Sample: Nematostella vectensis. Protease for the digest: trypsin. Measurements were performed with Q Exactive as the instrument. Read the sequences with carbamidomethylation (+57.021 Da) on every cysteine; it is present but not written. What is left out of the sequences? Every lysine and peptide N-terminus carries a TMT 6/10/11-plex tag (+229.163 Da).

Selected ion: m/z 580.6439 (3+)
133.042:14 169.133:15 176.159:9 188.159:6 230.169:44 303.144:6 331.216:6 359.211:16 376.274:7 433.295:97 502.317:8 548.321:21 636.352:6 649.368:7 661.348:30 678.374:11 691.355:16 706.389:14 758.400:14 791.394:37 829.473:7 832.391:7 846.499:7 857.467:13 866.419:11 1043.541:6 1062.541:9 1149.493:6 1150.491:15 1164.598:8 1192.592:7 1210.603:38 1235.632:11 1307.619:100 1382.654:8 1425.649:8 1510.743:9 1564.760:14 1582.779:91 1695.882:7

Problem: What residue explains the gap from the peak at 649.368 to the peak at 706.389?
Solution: Delta = 57.021; match: glycine (G) (residue mass 57.021).

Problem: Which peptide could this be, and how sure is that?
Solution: {"EYRPVCGTDGK": 0.99}

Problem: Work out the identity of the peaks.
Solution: 1307.619 -> b9, 433.295 -> y2, 230.169 -> whole tag, 661.348 -> b3-NH3, 548.321 -> y3, 691.355 -> y10++, 359.211 -> b1, 758.400 -> b4-NH3, 133.042 -> Imm-C(cam), 706.389 -> y5, 857.467 -> b5-NH3, 678.374 -> b3, 866.419 -> y6, 1062.541 -> y8, 1164.598 -> a8, 376.274 -> y1, 1192.592 -> b8, 649.368 -> y4, 331.216 -> a1

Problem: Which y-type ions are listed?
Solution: y1, y2, y3, y4, y5, y6, y8 and y10.

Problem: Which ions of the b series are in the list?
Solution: b1, b3, b8 and b9.

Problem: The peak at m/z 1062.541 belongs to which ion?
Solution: What appears at m/z 1062.541 is y8, namely the last 8 residues (PVCGTDGK), charge 1+.

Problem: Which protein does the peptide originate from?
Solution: Kazal-like domain-containing protein (NEMVEDRAFT_v1g113651, A7SCV8), residues 173 to 183.